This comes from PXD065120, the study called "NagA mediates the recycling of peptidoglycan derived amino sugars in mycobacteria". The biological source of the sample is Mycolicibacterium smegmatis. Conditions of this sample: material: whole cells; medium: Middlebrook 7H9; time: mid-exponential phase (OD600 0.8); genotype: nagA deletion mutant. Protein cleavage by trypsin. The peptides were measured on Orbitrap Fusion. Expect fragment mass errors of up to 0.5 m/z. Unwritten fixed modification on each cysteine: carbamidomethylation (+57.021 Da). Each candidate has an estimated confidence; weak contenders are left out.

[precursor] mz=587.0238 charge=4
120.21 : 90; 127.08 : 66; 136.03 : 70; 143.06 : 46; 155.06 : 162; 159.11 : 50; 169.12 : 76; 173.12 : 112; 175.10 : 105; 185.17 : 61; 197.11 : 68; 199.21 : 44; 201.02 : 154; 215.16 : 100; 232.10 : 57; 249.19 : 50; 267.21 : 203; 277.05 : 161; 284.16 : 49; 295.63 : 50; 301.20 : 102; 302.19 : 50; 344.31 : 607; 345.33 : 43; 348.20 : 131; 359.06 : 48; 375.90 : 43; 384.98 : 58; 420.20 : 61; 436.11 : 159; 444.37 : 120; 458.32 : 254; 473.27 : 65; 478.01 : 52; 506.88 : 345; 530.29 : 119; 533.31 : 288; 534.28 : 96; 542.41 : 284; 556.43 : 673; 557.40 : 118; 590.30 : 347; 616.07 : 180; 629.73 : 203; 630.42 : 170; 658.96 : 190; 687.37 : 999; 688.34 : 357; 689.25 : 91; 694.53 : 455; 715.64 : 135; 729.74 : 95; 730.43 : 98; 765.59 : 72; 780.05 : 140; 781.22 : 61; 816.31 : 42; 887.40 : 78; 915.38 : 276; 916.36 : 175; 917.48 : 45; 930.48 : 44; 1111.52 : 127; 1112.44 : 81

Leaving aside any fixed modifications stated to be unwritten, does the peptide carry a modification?
No, there is none to report.

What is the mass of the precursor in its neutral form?
M = (m/z − 1.00728) × 4 = 2344.066 Da.

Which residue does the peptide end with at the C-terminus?
The residue is arginine (R).

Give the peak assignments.
y7 (687.37); b10^2 (556.43); y7^2 (344.31); b12^2 (694.53); y7+i (688.34); y6 (590.30); b9^2 (506.88); y5 (533.31); b8 (915.38); b8^2 (458.32); b11^2 (629.73); y5^2 (267.21); b8+i (916.36); y4 (436.11); b10 (1111.52); y9^2 (444.37); y1 (175.10); b2 (301.20); y2-NH3 (215.16); y5+i (534.28); b13^2 (729.74); imm. F (120.21); b10+i (1112.44); y9 (887.40); b14^2 (765.59); y2 (232.10); y6^2 (295.63); y8 (816.31)

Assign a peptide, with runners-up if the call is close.
YHSEHGGFPVFEAAEPGPGFGR, 99%

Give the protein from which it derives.
Acyl-coenzyme A thioesterase THEM4 (MSMEG_0760, A0QQH8), residues 16 to 37.